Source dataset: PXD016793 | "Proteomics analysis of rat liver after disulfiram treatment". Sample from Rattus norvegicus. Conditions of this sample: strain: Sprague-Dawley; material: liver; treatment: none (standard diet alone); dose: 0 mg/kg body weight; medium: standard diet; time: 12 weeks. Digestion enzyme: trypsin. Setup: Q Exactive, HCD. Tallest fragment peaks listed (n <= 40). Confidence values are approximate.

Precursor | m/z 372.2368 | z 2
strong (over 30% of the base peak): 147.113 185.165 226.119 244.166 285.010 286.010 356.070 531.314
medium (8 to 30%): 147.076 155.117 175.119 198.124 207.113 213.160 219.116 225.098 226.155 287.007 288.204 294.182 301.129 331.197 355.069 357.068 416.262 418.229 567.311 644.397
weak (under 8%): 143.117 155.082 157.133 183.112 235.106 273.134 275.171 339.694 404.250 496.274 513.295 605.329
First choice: VILSSPK
How sure: 98%
Share of listed intensity explained: 46%
Backbone bonds with an ion: 6 of 6
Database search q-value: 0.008
Order not shown by the fragments: none
Matched peaks: 147.11 [y1] | 185.17 [a2] | 213.16 [b2] | 226.16 [y2-H2O] | 244.17 [y2] | 331.20 [y3] | 418.23 [y4] | 531.31 [y5] | 644.40 [y6]